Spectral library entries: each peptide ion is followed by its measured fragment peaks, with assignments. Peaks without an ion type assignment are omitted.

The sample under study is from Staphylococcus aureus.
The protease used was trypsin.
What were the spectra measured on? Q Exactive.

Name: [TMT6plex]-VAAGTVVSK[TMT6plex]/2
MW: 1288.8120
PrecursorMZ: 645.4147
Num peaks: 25
230.170 100 whole tag
301.244 30 a1
329.239 43 b1
372.281 5 a2
376.276 28 y1
400.276 32 b2
443.318 5 a3
463.308 35 y2
471.313 20 b3
528.335 10 b4
562.377 25 y3
601.388 5 a5
611.373 3 b5-H2O
629.382 23 b5
636.409 10 prec-H2O²⁺
700.457 4 a6
710.440 7 b6-H2O
728.450 23 b6
762.492 7 y5
819.514 22 y6
827.519 19 b7
890.551 19 y7
914.553 6 b8
943.576 2 y8-H2O
961.589 41 y8
Assignment confidence: 0.99

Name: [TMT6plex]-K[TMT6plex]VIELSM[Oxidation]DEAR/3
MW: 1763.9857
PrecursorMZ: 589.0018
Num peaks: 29
102.055 23 imm. E
112.087 9 imm. R-NH3
158.092 20 y1-NH3
175.119 55 y1
229.129 10 y2-NH3
230.170 100 whole tag
246.156 85 y2
375.198 55 y3
559.432 20 a1
658.501 40 a2
660.294 17 y6-CH4SO
687.388 11 b8-NH3²⁺
771.585 31 a3
773.376 21 y7-CH4SO
799.581 41 b3
900.627 27 a4
902.421 25 y8-CH4SO
928.623 100 b4
1013.711 10 a5
1015.504 18 y9-CH4SO
1041.707 42 b5
1100.745 25 a6
1110.728 10 b6-H2O
1114.571 15 y10-CH4SO
1128.739 35 b6
1211.778 9 b7-CH4SO
1326.801 89 b8-CH4SO
1390.799 12 b8
1455.844 38 b9-CH4SO
Assignment confidence: 0.99

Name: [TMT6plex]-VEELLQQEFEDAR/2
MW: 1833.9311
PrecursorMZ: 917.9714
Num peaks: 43
101.071 4 imm. Q
102.055 2 imm. E
112.087 4 imm. R-NH3
120.081 6 imm. F
158.092 8 y1-NH3
175.119 22 y1
229.129 7 y2-NH3
230.170 45 whole tag
242.150 2 LQ internal
246.156 100 y2
277.118 3 EF internal
301.243 19 a1
329.238 20 b1
344.156 3 y3-NH3
361.183 9 y3
392.145 3 FED internal
430.286 5 a2
458.281 20 b2
490.225 2 y4
559.329 9 a3
587.324 39 b3
637.294 13 y5
672.412 7 a4
700.407 41 b4
766.336 4 y6
785.495 4 a5
813.491 33 b5
894.395 5 y7
913.553 3 a6
941.550 21 b6
1004.443 2 y8-H2O
1022.453 9 y8
1069.608 9 b7
1135.536 13 y9
1198.651 9 b8
1248.622 13 y10
1345.719 3 b9
1377.664 12 y11
1474.759 3 b10
1488.696 3 y12-H2O
1506.707 18 y12
1572.762 2 b11-NH3
1589.790 12 b11
Assignment confidence: 0.99